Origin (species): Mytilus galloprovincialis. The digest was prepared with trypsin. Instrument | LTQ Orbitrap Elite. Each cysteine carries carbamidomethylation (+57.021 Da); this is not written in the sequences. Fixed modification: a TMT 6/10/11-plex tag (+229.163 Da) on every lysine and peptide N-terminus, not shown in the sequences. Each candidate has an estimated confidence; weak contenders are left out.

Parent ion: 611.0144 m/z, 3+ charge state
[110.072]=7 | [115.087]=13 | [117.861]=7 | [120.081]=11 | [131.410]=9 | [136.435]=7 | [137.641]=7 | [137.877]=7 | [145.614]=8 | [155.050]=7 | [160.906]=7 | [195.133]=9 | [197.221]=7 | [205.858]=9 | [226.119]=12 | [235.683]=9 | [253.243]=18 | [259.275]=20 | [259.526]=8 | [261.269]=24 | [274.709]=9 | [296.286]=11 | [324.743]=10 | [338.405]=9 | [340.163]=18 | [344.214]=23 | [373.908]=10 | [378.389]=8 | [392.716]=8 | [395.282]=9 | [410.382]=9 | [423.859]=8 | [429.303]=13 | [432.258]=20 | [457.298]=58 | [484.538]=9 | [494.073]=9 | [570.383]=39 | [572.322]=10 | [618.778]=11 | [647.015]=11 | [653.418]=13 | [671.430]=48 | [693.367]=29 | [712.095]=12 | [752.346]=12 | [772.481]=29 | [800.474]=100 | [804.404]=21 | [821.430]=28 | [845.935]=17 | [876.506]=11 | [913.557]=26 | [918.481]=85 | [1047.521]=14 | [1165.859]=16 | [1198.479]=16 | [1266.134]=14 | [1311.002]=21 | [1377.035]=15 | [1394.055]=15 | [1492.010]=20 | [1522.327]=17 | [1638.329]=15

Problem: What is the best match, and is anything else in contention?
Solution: NLLTELPQNFGSLR - 0.99

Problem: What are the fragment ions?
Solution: 800.474 -> b5, 918.481 -> y8, 457.298 -> b2, 671.430 -> b4, 570.383 -> b3, 693.367 -> y6, 772.481 -> a5, 821.430 -> y7, 913.557 -> b6, 344.214 -> b1, 804.404 -> y7-NH3, 432.258 -> y4, 340.163 -> internal-PQN, 653.418 -> b4-H2O, 429.303 -> a2, 226.119 -> internal-PQ, 120.081 -> imm(F)

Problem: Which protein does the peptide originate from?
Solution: Leucine-rich repeat-containing protein 59 (MGAL_10B014309, A0A8B6ELV7), residues 67 to 80.